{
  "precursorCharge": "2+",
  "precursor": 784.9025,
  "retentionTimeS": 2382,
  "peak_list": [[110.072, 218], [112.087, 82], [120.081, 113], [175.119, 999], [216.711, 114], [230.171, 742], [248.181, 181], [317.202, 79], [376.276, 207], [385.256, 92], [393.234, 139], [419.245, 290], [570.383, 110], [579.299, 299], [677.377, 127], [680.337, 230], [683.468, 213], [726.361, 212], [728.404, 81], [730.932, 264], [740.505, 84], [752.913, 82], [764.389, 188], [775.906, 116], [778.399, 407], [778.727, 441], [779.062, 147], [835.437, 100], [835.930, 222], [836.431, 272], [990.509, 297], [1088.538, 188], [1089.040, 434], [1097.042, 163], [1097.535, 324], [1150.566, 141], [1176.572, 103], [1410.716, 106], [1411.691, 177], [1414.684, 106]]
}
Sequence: (tmt)-YADAGTVQDMLR
How sure: high, 90%
Runners-up: none close
Modified residues: a TMT 6/10/11-plex tag on the N-terminus | Chemical formula: C64[13C]4H110N17[15N]O22S | Bonds covered: 4 of 11 | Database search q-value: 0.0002 | Measured neutral mass: 1567.790 Da | Stretches of unproven order: A2-D3, A4-D9, M10-L11
Assignments: {"y1": 175.119, "y3": 419.245, "y9": 990.509, "y11": 1176.572, "b1": 393.234, "b3": 579.299, "b9": 1150.566, "parent-18(2+)": 775.906, "imm(R-17)": 112.087, "whole tag": 230.171}

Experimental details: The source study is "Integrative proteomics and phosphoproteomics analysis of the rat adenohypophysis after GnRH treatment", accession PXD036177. Biological source: Rattus norvegicus. The sample: material: adenohypophysis; multiplexed conditions: negative control and GnRH (gonadorelin) treated. Cleavage enzyme: trypsin. The spectra come from Q Exactive HF, and fragmentation was by HCD.